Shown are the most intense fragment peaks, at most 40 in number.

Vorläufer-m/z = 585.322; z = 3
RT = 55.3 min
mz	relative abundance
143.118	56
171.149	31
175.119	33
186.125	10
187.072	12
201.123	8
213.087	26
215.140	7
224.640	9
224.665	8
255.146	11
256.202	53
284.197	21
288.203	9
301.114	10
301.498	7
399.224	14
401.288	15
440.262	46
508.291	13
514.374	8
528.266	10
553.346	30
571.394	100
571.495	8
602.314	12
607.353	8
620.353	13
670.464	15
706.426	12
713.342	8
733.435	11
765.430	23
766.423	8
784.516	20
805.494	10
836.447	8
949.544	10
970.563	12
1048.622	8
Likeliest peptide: (+57.02)-LLDEGQAGENVGLLLR (0.70); or another sequence or form (0.30)
Ions assigned: 143.118 [a1+] | 175.119 [y1+] | 187.072 [int EG] | 256.202 [a2+] | 284.197 [b2+] | 288.203 [y2+] | 301.114 [int GEN] | 399.224 [b3+] | 401.288 [y3+] | 514.374 [y4+] | 528.266 [b4+] | 571.394 [y5+] | 670.464 [y6+] | 713.342 [b6+] | 970.563 [y9+]

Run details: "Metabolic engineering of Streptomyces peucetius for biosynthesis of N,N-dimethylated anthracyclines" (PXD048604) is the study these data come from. Species of origin: Streptomyces peucetius subsp. caesius. The digest was prepared with trypsin. Instrument = Q Exactive HF; fragmentation = HCD.